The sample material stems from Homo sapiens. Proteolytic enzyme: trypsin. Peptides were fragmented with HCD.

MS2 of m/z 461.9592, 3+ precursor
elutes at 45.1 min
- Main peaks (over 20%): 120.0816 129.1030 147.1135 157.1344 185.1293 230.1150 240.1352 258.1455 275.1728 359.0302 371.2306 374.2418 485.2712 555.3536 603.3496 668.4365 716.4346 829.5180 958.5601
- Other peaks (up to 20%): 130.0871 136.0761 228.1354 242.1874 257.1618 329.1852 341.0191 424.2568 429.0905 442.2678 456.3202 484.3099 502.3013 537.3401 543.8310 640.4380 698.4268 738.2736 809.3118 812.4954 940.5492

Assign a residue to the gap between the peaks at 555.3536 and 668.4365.
It works out to 113.0829, which fits leucine or isoleucine (L/I) (residue mass 113.0841).

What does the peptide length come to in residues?
Peptide length = 12 residues.

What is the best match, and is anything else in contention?
1) IAIKEILTQVQK: 0.99

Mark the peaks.
y1+	147.1135
y2+	275.1728
y3+	374.2418
y4+	502.3013
y5+	603.3496
y6+	716.4346
y7+	829.5180
y8+	958.5601
y9++	543.8310
b2+	185.1293
b5+	555.3536
b6+	668.4365
y1-H2O+	129.1030
y1-NH3+	130.0871
y2-H2O+	257.1618
y2-NH3+	258.1455
y4-NH3+	485.2712
y6-H2O+	698.4268
y7-NH3+	812.4954
y8-H2O+	940.5492
b5-H2O+	537.3401
a2+	157.1344
a6+	640.4380
internal QV	228.1354
internal TQ	230.1150
internal IK	242.1874
internal TQV	329.1852
internal IKE	371.2306
internal AIKE	442.2678